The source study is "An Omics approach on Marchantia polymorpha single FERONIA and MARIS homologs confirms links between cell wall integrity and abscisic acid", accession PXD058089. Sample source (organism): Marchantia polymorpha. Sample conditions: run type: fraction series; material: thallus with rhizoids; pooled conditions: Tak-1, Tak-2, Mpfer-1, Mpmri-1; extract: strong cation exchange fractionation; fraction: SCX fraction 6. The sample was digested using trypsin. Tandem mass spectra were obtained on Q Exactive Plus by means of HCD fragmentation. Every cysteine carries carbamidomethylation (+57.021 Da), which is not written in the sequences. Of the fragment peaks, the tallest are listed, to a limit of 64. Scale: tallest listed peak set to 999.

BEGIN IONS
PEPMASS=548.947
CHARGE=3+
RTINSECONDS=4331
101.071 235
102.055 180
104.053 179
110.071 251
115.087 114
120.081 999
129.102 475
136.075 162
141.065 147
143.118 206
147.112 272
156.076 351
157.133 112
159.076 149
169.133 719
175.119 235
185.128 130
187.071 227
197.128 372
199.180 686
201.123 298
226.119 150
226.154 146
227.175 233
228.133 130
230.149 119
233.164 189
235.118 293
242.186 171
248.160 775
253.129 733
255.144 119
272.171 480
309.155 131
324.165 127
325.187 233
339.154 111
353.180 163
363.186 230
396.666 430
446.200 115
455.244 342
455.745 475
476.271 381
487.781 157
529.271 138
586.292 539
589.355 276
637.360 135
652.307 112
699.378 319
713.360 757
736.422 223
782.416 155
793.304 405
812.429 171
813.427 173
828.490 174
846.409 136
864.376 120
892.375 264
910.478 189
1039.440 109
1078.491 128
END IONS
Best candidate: QSLNHDDVFILDTK (90%)
Calculated monoisotopic mass: 1643.8155 Da
Explained intensity: 32%
Peaks accounted for: 120.081 Imm-F; 248.160 y2; 129.102 y1-H2O; 396.666 b7-H2O++; 793.304 b7-NH3; 476.271 y4; 589.355 y5; 147.112 y1; 892.375 b8-NH3; 110.071 Imm-H; 101.071 a1; 363.186 y3; 736.422 y6; 230.149 y2-H2O; 446.200 b8-H2O++; 339.154 b6-H2O++; 1039.440 b9-NH3